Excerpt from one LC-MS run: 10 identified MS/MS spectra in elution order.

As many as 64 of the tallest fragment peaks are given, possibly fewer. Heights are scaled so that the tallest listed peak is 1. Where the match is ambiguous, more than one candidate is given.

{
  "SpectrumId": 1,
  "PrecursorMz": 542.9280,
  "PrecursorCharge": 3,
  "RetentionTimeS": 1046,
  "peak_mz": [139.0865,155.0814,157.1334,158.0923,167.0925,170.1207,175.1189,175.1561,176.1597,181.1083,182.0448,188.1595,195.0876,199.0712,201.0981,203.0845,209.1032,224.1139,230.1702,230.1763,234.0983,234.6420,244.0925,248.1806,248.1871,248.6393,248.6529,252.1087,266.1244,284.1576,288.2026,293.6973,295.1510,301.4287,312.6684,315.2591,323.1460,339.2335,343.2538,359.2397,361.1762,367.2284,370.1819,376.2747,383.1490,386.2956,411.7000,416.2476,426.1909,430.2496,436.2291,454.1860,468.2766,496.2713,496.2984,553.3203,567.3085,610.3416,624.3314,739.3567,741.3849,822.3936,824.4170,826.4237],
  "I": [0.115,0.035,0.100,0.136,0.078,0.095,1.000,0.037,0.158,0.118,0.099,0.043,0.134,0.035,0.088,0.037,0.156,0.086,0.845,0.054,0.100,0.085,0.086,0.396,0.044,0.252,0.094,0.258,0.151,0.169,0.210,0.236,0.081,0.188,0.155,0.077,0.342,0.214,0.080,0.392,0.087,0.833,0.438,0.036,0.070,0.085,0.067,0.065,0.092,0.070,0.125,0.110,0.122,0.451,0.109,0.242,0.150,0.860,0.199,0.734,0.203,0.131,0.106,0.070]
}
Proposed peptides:
  (tmt)-HEAGDM(ox)MGGHAIR (good)
Peak assignments:
y(1)+ 175.12
y(2)+ 288.20
y(3)+ 359.24
y(4)+ 496.30
y(4)++ 248.65
y(5)+ 553.32
y(6)+ 610.34
y(7)+ 741.38
b(1)+ 367.23
b(2)+ 496.27
b(2)++ 248.64
b(3)+ 567.31
b(3)++ 284.16
b(4)+ 624.33
b(4)++ 312.67
b(5)+ 739.36
b(5)++ 370.18
y(1)-NH3+ 158.09
y(8)-CH4SO+ 824.42
b(5)-H2O++ 361.18
b(6)-CH4SO+ 822.39
a(1)+ 339.23
a(2)+ 468.28
GH-CO internal 167.09
HA-CO internal 181.11
GH internal 195.09
HA internal 209.10
AGD internal 244.09
GGH internal 252.11
GHA internal 266.12
GGHA internal 323.15
MGGH internal 383.15
intact tag 230.17

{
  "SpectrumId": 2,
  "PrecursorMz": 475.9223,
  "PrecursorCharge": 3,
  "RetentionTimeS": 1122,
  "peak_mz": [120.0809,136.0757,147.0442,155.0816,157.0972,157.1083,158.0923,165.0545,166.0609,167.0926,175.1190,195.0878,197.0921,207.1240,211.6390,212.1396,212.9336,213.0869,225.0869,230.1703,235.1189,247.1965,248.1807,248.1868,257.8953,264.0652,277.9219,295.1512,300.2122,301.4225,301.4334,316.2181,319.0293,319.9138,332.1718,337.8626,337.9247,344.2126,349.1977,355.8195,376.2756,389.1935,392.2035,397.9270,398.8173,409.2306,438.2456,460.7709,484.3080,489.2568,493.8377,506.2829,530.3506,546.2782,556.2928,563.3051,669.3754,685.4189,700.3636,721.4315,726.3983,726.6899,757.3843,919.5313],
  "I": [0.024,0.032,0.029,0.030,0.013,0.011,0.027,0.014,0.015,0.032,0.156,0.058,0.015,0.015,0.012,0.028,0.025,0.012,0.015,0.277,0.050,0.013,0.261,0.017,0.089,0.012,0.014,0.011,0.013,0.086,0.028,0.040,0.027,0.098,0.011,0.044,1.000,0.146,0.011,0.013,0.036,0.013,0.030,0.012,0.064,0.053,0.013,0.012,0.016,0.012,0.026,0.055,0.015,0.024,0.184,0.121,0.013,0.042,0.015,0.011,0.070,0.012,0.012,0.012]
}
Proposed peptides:
  (tmt)-NPDLGHGPPHR (firm)
Peak assignments:
y(1)+ 175.12
y(3)+ 409.23
y(4)+ 506.28
y(5)+ 563.31
y(6)+ 700.36
y(7)+ 757.38
b(1)+ 344.21
b(3)+ 556.29
b(4)+ 669.38
b(5)+ 726.40
y(1)-H2O+ 157.11
y(1)-NH3+ 158.09
y(2)-NH3+ 295.15
y(3)-NH3+ 392.20
y(4)-NH3+ 489.26
y(5)-NH3+ 546.28
a(1)+ 316.22
PPH internal 332.17
HGPP internal 389.19
intact tag 230.17

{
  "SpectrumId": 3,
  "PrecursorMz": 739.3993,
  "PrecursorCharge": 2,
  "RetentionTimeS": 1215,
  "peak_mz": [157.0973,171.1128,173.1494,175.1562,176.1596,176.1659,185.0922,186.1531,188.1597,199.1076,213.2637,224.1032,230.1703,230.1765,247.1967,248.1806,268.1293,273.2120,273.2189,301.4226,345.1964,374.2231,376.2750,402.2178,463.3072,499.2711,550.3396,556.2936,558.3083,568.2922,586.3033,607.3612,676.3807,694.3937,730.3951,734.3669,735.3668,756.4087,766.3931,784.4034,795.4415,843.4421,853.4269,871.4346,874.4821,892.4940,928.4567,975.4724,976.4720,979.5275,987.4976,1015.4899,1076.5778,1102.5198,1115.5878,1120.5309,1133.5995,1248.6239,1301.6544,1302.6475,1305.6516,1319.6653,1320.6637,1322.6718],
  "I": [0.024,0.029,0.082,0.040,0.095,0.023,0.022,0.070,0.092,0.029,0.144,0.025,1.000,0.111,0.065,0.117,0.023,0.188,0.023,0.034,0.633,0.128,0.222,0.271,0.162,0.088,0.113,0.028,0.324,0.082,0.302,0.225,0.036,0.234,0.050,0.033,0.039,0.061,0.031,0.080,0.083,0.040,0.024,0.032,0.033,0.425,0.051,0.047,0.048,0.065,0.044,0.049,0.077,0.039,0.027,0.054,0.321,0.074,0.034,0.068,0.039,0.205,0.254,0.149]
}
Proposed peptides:
  (tmt)-DGPSPTSGSSK(tmt) (firm)
Peak assignments:
y(1)+ 376.28
y(2)+ 463.31
y(3)+ 550.34
y(4)+ 607.36
y(5)+ 694.39
y(6)+ 795.44
y(7)+ 892.49
y(8)+ 979.53
y(9)+ 1076.58
y(10)+ 1133.60
b(1)+ 345.20
b(2)+ 402.22
b(3)+ 499.27
b(4)+ 586.30
b(6)+ 784.40
b(7)+ 871.43
b(8)+ 928.46
b(9)+ 1015.49
b(10)+ 1102.52
y(5)-H2O+ 676.38
y(7)-H2O+ 874.48
y(10)-H2O+ 1115.59
b(4)-H2O+ 568.29
b(6)-H2O+ 766.39
b(7)-H2O+ 853.43
a(2)+ 374.22
a(4)+ 558.31
a(6)+ 756.41
a(7)+ 843.44
a(9)+ 987.50
prec-H2O++ 730.40
PS-CO internal 157.10
PT-CO internal 171.11
PS internal 185.09
PT internal 199.11
intact tag 230.17

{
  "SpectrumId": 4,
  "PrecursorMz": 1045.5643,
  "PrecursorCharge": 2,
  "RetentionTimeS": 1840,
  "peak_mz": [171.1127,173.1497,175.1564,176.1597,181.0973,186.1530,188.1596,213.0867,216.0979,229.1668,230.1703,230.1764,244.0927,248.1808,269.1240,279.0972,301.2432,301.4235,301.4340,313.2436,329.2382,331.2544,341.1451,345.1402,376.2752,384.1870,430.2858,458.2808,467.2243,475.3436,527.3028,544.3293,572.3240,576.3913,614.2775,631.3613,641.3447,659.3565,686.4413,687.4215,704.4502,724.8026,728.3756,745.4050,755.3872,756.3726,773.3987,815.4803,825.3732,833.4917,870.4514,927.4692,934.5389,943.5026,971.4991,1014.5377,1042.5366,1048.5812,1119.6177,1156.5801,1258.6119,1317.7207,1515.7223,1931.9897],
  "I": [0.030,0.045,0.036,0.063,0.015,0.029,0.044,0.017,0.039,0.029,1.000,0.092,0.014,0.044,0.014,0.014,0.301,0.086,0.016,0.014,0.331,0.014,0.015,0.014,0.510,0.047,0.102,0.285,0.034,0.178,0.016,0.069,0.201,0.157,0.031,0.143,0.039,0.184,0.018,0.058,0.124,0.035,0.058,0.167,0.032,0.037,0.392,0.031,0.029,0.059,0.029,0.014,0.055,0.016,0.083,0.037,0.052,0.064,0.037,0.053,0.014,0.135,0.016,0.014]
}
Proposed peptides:
  (tmt)-VENSNPTANTEQTVK(tmt) (firm)
Peak assignments:
y(1)+ 376.28
y(2)+ 475.34
y(3)+ 576.39
y(4)+ 704.45
y(5)+ 833.49
y(6)+ 934.54
y(7)+ 1048.58
y(8)+ 1119.62
y(10)+ 1317.72
b(1)+ 329.24
b(2)+ 458.28
b(3)+ 572.32
b(4)+ 659.36
b(5)+ 773.40
b(6)+ 870.45
b(7)+ 971.50
b(8)+ 1042.54
b(9)+ 1156.58
y(4)-H2O+ 686.44
y(4)-NH3+ 687.42
y(5)-H2O+ 815.48
b(4)-H2O+ 641.34
b(5)-H2O+ 755.39
b(5)-NH3+ 756.37
a(1)+ 301.24
a(2)+ 430.29
a(3)+ 544.33
a(4)+ 631.36
a(5)+ 745.41
a(7)+ 943.50
a(8)+ 1014.54
NT internal 216.10
EN internal 244.09
NTE internal 345.14
NPTA internal 384.19
PTANTE internal 614.28
intact tag 230.17

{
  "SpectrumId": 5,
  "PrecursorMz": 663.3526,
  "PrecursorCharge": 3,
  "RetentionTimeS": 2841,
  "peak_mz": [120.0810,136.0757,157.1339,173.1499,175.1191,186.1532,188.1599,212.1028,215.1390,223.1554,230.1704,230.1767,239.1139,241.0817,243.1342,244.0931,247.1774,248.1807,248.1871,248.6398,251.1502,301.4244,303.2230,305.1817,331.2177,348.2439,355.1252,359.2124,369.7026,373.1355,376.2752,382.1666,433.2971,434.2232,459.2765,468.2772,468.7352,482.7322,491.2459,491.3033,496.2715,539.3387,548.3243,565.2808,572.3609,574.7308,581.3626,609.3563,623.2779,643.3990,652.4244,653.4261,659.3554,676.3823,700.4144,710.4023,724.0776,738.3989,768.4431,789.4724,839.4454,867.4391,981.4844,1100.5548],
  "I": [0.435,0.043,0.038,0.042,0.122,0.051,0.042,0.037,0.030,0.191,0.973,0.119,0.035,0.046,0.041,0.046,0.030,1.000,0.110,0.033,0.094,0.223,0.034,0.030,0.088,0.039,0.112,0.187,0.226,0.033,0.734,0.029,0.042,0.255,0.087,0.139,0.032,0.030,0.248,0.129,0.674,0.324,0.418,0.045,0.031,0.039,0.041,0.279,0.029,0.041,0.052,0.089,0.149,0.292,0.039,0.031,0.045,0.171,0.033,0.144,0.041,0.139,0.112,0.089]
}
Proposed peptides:
  (tmt)-EHLEENFAIQGDK(tmt) (firm)
Peak assignments:
y(1)+ 376.28
y(2)+ 491.30
y(3)+ 548.32
y(4)+ 676.38
y(5)+ 789.47
b(1)+ 359.21
b(2)+ 496.27
b(2)++ 248.64
b(3)+ 609.36
b(3)++ 305.18
b(4)+ 738.40
b(4)++ 369.70
b(5)+ 867.44
b(5)++ 434.22
b(6)+ 981.48
b(6)++ 491.25
y(4)-NH3+ 659.36
b(6)-NH3++ 482.73
a(1)+ 331.22
a(2)+ 468.28
a(3)+ 581.36
a(4)+ 710.40
a(5)+ 839.45
LE-CO internal 215.14
HL-CO internal 223.16
LE internal 243.13
EN internal 244.09
HL internal 251.15
EEN-H2O internal 355.13
EEN internal 373.14
imm. F 120.08
intact tag 230.17

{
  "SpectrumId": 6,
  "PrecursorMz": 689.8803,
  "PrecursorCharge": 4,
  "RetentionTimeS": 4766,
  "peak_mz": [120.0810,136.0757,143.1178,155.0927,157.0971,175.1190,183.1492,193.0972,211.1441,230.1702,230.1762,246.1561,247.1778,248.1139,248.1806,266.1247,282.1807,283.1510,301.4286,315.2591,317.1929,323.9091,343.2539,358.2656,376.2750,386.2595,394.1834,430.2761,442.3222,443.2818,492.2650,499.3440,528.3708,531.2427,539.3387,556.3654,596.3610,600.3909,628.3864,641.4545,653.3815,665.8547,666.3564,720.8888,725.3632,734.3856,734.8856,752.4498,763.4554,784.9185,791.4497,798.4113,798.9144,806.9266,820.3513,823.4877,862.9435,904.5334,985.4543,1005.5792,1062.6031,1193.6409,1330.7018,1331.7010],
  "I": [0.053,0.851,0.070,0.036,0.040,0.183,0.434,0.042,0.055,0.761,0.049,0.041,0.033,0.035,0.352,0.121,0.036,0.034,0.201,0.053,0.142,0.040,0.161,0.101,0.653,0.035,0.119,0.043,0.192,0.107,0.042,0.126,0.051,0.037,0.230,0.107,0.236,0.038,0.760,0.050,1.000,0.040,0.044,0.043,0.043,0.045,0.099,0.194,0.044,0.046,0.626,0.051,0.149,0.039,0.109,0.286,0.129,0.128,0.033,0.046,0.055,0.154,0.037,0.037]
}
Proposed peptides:
  (tmt)-IVGEYLTGMHHQQPIAVGGYK(tmt) (firm)
Peak assignments:
y(1)+ 376.28
y(2)+ 539.34
y(3)+ 596.36
y(4)+ 653.38
y(5)+ 752.45
y(6)+ 823.49
b(1)+ 343.25
b(2)+ 442.32
b(3)+ 499.34
b(4)+ 628.39
b(5)+ 791.45
b(6)+ 904.53
b(7)+ 1005.58
b(8)+ 1062.60
b(9)+ 1193.64
b(10)+ 1330.70
b(10)++ 665.85
b(11)++ 734.39
b(12)++ 798.41
y(1)-H2O+ 358.27
a(1)+ 315.26
a(4)+ 600.39
a(5)+ 763.46
VG internal 157.10
PI-CO internal 183.15
PI internal 211.14
HQ internal 266.12
PIA internal 282.18
HQQ internal 394.18
HHQQ internal 531.24
imm. Y 136.08
intact tag 230.17
b(10)++ iso1 666.36
b(10)+ iso1 1331.70

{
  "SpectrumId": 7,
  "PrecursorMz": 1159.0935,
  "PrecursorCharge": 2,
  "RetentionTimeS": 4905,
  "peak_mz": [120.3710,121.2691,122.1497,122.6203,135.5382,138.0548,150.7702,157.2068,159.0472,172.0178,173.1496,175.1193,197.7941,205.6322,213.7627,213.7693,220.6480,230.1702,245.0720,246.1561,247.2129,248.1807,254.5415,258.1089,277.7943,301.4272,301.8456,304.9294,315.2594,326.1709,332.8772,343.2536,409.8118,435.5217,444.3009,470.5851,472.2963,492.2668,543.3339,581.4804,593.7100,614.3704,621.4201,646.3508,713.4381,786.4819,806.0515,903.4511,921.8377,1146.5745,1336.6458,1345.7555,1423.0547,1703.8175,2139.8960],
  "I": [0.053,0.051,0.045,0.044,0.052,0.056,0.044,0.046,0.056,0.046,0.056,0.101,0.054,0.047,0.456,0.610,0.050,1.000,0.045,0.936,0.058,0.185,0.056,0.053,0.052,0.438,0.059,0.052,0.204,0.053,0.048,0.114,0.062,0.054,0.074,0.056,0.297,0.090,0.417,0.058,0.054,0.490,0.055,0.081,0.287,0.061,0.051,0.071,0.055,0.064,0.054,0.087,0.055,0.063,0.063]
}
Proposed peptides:
  (tmt)-LEAAVTQSEQQGEAALTDAR (good)
Peak assignments:
y(1)+ 175.12
y(2)+ 246.16
y(6)+ 646.35
y(9)+ 903.45
y(16)+ 1703.82
b(1)+ 343.25
b(2)+ 472.30
b(3)+ 543.33
b(4)+ 614.37
b(5)+ 713.44
a(1)+ 315.26
a(2)+ 444.30
GEA internal 258.11
intact tag 230.17

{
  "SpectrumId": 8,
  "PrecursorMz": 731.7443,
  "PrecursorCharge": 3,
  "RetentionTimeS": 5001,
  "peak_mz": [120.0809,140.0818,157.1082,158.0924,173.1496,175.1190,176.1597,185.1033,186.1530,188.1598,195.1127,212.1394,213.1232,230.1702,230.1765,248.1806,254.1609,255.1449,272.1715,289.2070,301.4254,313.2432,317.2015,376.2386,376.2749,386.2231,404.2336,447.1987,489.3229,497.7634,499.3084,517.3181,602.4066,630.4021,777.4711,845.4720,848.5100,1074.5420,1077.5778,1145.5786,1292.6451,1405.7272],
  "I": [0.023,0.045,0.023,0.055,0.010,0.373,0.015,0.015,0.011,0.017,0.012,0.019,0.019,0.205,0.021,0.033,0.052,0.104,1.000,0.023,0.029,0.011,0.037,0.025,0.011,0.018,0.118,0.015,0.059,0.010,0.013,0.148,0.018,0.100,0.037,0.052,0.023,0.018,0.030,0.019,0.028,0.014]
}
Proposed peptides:
  (tmt)-SSIIFAGGDK(tmt)WSVDPR (firm)
Peak assignments:
y(1)+ 175.12
y(2)+ 272.17
b(1)+ 317.20
b(2)+ 404.23
b(3)+ 517.32
b(4)+ 630.40
b(5)+ 777.47
b(6)+ 848.51
b(9)+ 1077.58
y(1)-H2O+ 157.11
y(1)-NH3+ 158.09
y(2)-H2O+ 254.16
y(2)-NH3+ 255.14
b(2)-H2O+ 386.22
b(3)-H2O+ 499.31
b(12)-H2O++ 845.47
a(1)+ 289.21
a(2)+ 376.24
a(3)+ 489.32
a(4)+ 602.41
imm. F 120.08
intact tag 230.17

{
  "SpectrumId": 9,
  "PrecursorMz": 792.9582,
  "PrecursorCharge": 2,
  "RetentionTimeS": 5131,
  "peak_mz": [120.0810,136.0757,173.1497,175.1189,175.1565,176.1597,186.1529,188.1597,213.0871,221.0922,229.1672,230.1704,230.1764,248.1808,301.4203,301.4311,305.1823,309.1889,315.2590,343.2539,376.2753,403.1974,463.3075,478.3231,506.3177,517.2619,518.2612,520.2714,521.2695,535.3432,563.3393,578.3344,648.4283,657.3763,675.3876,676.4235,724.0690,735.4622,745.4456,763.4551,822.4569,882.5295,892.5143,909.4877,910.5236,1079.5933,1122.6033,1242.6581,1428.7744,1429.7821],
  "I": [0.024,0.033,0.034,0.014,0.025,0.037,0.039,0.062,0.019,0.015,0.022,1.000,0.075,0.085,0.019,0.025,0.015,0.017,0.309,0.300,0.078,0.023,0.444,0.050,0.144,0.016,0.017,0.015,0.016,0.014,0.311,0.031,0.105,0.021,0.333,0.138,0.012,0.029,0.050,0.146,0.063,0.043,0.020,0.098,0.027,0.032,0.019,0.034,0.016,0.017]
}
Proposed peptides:
  (tmt)-IYGISFPDSK(tmt) (firm)
Peak assignments:
y(1)+ 376.28
y(2)+ 463.31
y(3)+ 578.33
y(4)+ 675.39
y(5)+ 822.46
y(6)+ 909.49
y(8)+ 1079.59
y(9)+ 1242.66
b(1)+ 343.25
b(2)+ 506.32
b(3)+ 563.34
b(4)+ 676.42
b(5)+ 763.46
b(6)+ 910.52
b(8)+ 1122.60
y(4)-H2O+ 657.38
b(5)-H2O+ 745.45
b(6)-H2O+ 892.51
a(1)+ 315.26
a(2)+ 478.32
a(3)+ 535.34
a(4)+ 648.43
a(5)+ 735.46
a(6)+ 882.53
PD internal 213.09
YG internal 221.09
imm. F 120.08
imm. Y 136.08
intact tag 230.17

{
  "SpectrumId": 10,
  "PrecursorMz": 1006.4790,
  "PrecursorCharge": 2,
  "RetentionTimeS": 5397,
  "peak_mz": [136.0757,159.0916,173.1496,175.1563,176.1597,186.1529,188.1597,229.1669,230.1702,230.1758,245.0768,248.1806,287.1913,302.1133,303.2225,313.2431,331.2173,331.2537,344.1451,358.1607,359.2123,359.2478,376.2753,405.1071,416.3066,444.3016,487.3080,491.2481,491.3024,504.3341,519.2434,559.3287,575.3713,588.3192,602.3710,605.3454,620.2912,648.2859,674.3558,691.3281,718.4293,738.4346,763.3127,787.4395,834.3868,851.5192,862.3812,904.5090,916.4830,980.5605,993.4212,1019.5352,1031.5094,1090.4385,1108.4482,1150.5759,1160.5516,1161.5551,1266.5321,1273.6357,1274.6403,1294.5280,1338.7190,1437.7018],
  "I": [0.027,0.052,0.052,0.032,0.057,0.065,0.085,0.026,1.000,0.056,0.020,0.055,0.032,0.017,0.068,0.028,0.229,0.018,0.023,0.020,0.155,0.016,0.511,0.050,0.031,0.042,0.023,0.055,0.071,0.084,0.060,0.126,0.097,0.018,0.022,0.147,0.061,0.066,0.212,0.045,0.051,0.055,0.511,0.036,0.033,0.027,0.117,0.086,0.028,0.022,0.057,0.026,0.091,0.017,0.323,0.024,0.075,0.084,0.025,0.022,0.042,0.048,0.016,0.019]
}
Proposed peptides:
  (tmt)-EC(cam)EDVMDWINDK(tmt) (firm)
Peak assignments:
y(1)+ 376.28
y(2)+ 491.30
y(3)+ 605.35
y(4)+ 718.43
y(5)+ 904.51
y(6)+ 1019.54
y(7)+ 1150.58
b(1)+ 359.21
b(2)+ 519.24
b(3)+ 648.29
b(4)+ 763.31
b(5)+ 862.38
b(6)+ 993.42
b(7)+ 1108.45
b(8)+ 1294.53
y(1)-NH3+ 359.25
y(3)-NH3+ 588.32
b(7)-H2O+ 1090.44
a(1)+ 331.22
a(2)+ 491.25
a(3)+ 620.29
a(5)+ 834.39
a(8)+ 1266.53
ED internal 245.08
DW internal 302.11
EDV internal 344.15
C(cam)ED internal 405.11
imm. W 159.09
intact tag 230.17

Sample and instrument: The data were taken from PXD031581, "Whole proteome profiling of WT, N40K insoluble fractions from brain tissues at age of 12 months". organism=Mus musculus. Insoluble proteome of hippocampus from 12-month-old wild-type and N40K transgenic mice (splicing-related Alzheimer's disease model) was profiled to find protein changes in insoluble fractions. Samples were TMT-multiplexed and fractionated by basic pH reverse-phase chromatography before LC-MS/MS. Conditions of this sample: run type: fraction series; material: hippocampus; time: 12 months of age; extract: RIPA-insoluble fraction (8 M urea, 2% SDS); tmt mix: wild type and N40K transgenic; fraction: 29. Cleavage enzyme: trypsin. Spectra were recorded on Q Exactive HF using HCD fragmentation.